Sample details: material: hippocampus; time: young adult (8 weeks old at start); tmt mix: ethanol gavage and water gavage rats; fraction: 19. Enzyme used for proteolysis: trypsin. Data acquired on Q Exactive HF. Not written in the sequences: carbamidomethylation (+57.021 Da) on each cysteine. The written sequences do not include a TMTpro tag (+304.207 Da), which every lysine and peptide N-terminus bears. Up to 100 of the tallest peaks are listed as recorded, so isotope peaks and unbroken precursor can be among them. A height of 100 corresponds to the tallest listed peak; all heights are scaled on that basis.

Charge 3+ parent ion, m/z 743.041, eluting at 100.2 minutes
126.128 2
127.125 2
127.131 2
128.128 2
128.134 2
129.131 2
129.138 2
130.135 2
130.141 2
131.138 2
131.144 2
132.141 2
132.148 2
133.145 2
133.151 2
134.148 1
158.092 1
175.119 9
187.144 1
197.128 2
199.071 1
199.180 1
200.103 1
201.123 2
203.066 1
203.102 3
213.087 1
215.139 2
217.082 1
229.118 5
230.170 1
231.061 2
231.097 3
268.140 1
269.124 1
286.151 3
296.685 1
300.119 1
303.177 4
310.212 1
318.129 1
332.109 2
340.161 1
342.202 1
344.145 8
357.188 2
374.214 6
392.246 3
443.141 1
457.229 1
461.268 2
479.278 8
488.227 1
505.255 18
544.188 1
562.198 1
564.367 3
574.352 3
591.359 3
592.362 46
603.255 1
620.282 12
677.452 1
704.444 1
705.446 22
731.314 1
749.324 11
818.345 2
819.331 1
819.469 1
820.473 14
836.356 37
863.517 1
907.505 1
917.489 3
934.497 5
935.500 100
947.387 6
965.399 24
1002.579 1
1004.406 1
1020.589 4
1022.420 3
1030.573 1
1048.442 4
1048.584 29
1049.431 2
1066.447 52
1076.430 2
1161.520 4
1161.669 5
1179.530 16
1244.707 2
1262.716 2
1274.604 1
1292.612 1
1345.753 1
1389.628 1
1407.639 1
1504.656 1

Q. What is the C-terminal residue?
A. Arginine, written R.

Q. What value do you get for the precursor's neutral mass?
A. 2226.101 Da. Working: subtract the proton mass 1.00728 from the m/z, then multiply by 3.

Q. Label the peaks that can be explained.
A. 175.119 y1 +R | 303.177 y2 +Q | 374.214 y3 +A | 505.255 y4 +M | 620.282 y5 +D | 749.324 y6 +E | 836.356 y7 +S | 965.399 y8 +E | 1066.447 y9 +T | 1179.530 y10 +L | 1292.612 y11 +L | 1407.639 y12 +D | 392.246 b1 +S | 479.278 b2 +S | 592.362 b3 +L | 705.446 b4 +L | 820.473 b5 +D | 935.500 b6 +D | 1048.584 b7 +L | 1161.669 b8 +L | 1262.716 b9 +T | 158.092 y1-17 | 286.151 y2-17 | 357.188 y3-17 | 488.227 y4-17 | 603.255 y5-17 | 731.314 y6-18 | 818.345 y7-18 | 819.331 y7-17 | 947.387 y8-18 | 1048.442 y9-18 | 1161.520 y10-18 | 1274.604 y11-18 | 1389.628 y12-18 | 1504.656 y13-18 | 461.268 b2-18 | 574.352 b3-18 | 917.489 b6-18 | 1030.573 b7-18 | 1244.707 b9-18 | 564.367 a3 | 677.452 a4 | 907.505 a6 | 1020.589 a7 | 187.144 int. LT-28 | 197.128 int. LT-18 | 199.071 int. ES-18 | 200.103 int. AQ | 201.123 int. SL | 203.066 int. DD-28 | 203.102 int. TE-28 | 213.087 int. TE-18 | 215.139 int. LT | 217.082 int. ES | 229.118 int. LD | 231.061 int. DD | 231.097 int. TE | 300.119 int. TES-18 | 318.129 int. TES | 332.109 int. SED | 342.202 int. LLD | 344.145 int. LDD | 457.229 int. LLDD | 126.128 reporter ion | 127.125 reporter ion | 127.131 reporter ion | 128.128 reporter ion | 128.134 reporter ion | 129.131 reporter ion | 129.138 reporter ion | 130.135 reporter ion | 130.141 reporter ion | 131.138 reporter ion | 131.144 reporter ion | 132.141 reporter ion | 132.148 reporter ion | 133.145 reporter ion | 133.151 reporter ion | 134.148 reporter ion

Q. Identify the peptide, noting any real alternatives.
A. SSLLDDLLTESEDMAQR
Chance of being right: 0.99